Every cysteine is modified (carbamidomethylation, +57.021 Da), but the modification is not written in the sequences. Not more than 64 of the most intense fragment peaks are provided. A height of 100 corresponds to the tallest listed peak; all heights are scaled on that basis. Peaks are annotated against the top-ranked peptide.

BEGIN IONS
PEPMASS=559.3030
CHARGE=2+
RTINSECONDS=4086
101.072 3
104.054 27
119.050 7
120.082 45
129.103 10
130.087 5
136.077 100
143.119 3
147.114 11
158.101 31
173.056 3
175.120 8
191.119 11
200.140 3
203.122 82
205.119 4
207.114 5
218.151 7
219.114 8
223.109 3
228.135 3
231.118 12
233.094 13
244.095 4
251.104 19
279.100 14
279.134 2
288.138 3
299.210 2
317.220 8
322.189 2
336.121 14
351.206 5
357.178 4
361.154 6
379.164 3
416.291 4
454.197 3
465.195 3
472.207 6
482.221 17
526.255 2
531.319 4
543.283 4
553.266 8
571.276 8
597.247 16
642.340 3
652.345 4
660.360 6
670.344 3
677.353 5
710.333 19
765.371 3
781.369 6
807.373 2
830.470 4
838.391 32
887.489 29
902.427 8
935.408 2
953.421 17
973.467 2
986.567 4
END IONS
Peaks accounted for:
147.114 y1+
218.151 y2+
317.220 y3+
416.291 y4+
531.319 y5+
660.360 y6+
830.470 y8+
887.489 y9+
986.567 y10+
231.118 b2+
288.138 b3+
129.103 y1-H2O+
130.087 y1-NH3+
200.140 y2-H2O+
299.210 y3-H2O+
203.122 a2+
228.135 internal GGI
357.178 internal GGIE
104.054 immonium M
First choice: MVGGIEDVVAK
Confidence: secure
Modified residues: none | Molecular formula: C48H84N12O16S | Calculated mass: 1116.5849 Da | Protein: ATP synthase subunit beta (ATP2, A0A1D8PKZ9) | Position in protein: 485-495 | Taxon: Candida albicans | Stretches of unproven order: G4-I5

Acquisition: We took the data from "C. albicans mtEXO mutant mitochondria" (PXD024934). Origin (species): Candida albicans. Conditions of this sample: material: isolated mitochondria; extract: FASP trypsin digest. Peptides were produced with trypsin as the protease. The spectra come from LTQ Orbitrap Elite, and fragmentation was by HCD.